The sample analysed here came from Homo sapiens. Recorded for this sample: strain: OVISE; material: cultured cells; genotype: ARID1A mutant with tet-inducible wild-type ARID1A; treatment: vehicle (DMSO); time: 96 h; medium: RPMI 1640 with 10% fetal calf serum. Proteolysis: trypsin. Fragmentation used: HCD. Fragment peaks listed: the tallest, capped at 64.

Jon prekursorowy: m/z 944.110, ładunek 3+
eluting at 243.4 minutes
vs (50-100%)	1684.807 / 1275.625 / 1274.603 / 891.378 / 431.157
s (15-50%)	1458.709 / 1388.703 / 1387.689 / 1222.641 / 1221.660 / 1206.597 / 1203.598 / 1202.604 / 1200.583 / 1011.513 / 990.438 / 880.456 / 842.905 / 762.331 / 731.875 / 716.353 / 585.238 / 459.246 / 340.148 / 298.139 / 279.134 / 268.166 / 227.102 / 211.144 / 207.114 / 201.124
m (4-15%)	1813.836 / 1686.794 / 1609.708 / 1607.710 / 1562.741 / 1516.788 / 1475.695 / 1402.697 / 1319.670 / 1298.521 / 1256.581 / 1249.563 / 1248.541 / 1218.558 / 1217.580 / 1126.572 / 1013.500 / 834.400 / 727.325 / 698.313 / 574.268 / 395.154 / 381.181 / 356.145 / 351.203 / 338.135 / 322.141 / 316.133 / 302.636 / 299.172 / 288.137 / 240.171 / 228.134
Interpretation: [Acetyl]-IC[Carbamidomethyl]DPGLTAFEPEALGNLVEGMDFHR (0.99)
Modifications: acetylation on the N-terminus and carbamidomethylation on C2; Chemical formula: C124H188N32O40S2; Monoisotopic mass: 2829.3102 Da; Matched intensity: 56%; Cleavages seen: 15 of 24
Fragment matches:
y15 1684.807
y11 1274.603
y7 891.378
b3 431.157
internal EP 227.102
y8 990.438
y6 762.331
y3 459.246
y12 isotope 1388.703
y12 1387.689
y22²⁺ 1200.583
internal PEA 298.139
b5 585.238
y15²⁺ 842.905
y13 1458.709
internal PGL 268.166
b2 316.133
a2 288.137
internal EPE 356.145
b6 698.313
y16 1813.836
internal EPE-H2O 338.135
y23-NH3²⁺ 1249.563
internal NL 228.134
y11-H2O 1256.581
y4 574.268
y15-NH3²⁺ 834.400
y10 1217.580